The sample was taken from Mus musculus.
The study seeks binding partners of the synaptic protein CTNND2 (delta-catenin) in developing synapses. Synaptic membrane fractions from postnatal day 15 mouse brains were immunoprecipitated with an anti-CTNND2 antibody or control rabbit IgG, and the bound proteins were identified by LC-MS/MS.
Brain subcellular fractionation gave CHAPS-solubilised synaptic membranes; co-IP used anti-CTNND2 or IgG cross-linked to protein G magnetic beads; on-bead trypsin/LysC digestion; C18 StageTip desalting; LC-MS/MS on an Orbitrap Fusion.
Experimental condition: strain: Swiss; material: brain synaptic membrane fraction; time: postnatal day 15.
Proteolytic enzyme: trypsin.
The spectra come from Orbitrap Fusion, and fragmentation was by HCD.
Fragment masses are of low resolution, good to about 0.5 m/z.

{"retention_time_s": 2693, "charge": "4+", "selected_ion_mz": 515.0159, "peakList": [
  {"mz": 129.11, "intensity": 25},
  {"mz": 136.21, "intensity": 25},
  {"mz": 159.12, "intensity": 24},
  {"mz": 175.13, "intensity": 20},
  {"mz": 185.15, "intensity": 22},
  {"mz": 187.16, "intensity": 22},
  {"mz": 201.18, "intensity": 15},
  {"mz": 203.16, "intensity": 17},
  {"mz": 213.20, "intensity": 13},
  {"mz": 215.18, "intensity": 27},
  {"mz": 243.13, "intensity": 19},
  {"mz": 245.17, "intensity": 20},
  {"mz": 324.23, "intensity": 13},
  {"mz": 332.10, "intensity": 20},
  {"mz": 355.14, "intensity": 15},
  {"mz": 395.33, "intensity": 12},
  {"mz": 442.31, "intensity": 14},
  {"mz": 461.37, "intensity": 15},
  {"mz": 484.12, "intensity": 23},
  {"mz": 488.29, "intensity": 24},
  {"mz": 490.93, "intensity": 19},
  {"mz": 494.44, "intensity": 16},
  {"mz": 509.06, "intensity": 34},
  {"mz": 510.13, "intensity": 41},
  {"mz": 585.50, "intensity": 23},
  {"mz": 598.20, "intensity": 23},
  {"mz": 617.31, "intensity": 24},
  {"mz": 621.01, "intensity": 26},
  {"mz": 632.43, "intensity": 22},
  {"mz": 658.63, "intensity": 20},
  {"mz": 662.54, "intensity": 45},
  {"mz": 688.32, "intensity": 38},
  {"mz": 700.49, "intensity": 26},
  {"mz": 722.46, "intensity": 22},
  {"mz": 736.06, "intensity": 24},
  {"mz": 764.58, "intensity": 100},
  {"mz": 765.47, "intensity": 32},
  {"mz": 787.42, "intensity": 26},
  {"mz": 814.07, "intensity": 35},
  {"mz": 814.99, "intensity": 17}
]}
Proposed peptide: VSDEVGFGLEHVSREQIR (confidence 90%)
Modifications: none
Molecular formula: C88H141N27O30
Matched intensity: 31%
Source protein: Phosphofurin acidic cluster sorting protein 1 (Pacs1, Q8K212)
Residues: 341-358
Matched peaks: 159.12 a2, 175.13 y1, 187.16 b2, 510.13 y13+++, 662.54 y11++, 736.06 y12++, 764.58 y13++, 814.07 y14++